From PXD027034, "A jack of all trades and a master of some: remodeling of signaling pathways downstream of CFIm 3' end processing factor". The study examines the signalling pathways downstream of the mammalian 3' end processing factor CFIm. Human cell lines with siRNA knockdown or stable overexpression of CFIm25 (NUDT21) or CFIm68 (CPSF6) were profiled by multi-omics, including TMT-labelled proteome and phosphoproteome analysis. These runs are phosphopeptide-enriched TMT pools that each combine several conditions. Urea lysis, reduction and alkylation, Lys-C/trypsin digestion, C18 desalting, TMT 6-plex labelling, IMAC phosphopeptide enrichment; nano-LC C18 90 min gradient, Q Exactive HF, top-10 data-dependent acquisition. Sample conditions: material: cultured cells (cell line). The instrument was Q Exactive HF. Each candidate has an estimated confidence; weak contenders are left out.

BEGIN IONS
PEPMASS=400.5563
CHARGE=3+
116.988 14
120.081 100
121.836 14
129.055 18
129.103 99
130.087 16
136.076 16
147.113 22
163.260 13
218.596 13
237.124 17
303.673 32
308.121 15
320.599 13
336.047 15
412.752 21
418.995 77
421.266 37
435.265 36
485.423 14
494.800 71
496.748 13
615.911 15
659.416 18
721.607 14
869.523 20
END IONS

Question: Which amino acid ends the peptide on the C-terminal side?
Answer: Residue: lysine (K).

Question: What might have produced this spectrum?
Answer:
  LFS[+79.9663]LKQQKK	secure, 99%

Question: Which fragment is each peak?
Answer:
147.113,y1
659.416,y5
129.103,y1-H2O
130.087,y1-NH3
421.266,y7-H3PO4++
494.800,y8-H3PO4++
120.081,immonium F

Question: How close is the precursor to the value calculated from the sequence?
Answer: Calculation gives m/z 400.5564, hence an error of -0.4 ppm.